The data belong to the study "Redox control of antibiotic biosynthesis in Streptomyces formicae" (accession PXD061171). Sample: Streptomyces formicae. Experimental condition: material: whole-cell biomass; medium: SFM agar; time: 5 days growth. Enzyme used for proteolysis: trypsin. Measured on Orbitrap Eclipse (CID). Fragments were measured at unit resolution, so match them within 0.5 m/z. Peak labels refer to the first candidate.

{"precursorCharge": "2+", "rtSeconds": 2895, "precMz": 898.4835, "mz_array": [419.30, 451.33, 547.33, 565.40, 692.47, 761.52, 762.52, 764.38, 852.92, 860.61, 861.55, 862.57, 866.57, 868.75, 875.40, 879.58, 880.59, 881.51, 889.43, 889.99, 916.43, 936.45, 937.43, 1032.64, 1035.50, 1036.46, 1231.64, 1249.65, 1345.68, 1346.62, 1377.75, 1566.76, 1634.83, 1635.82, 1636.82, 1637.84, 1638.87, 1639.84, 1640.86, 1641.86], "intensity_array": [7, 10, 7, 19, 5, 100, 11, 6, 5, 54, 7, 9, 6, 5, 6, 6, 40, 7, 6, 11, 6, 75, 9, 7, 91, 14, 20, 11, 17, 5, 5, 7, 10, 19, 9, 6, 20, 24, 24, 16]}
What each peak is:
mz,ion
761.52,y4+
1035.50,b7+
936.45,b6+
860.61,y5+
1231.64,b9+
565.40,y2+
1345.68,b10+
1036.46,b7+ iso1
1249.65,y9+
762.52,y4+ iso1
451.33,y1+
937.43,b6+ iso1
861.55,y5+ iso1
1032.64,y7+
547.33,b2+
419.30,b1+
764.38,b4+
889.43,parent-H2O++
1346.62,b10+ iso1
1377.75,y10+
Putative peptide: (+304.21)-NQGC(+57.02)GDVPVNK(+304.21), 99%
Elemental formula: C63[13C]14H128N18[15N]4O24S
Calculated mass: 1794.9544 Da
Precursor error: -1.1 ppm
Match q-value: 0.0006
Protein match: phosphoserine phosphatase (KY5_1404c, A0A291Q491)
Protein positions: 298-308
Protein's organism: Streptomyces formicae
Observed mass: 1794.952 Da
Cleavage: one end was not made by the enzyme
Residues whose order the peaks leave open: G3-C4, G5-D6, P8-V9